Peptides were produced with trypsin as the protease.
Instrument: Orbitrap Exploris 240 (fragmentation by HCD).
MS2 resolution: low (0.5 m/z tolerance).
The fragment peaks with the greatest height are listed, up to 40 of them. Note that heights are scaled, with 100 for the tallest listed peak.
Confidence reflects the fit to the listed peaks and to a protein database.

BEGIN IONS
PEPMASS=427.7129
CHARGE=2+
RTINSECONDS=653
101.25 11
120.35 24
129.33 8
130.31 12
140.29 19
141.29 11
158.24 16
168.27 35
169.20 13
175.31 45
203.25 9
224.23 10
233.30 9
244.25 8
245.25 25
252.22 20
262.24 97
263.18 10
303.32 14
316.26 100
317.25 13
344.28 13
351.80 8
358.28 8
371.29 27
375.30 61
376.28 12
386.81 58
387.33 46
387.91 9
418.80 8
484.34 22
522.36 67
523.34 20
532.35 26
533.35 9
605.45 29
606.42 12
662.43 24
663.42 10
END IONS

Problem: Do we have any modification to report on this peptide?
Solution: Yes, list oxidation on M3.

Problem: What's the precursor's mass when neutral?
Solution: First m/z − 1.00728, then × 2: 853.411 Da.

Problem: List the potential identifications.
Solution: QGM(ox)FLSR, 99%

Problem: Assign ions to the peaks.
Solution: {"175.31": "y1", "262.24": "y2", "375.30": "y3", "522.36": "y4", "244.25": "y2-H2O", "245.25": "y2-NH3", "358.28": "y3-NH3", "168.27": "b2-H2O", "316.26": "b3-NH3", "662.43": "b6-H2O", "101.25": "a1", "158.24": "a2 or y1-NH3", "418.80": "prec-H2O 2+", "376.28": "y3 13C", "523.34": "y4 13C", "663.42": "b6-H2O 13C"}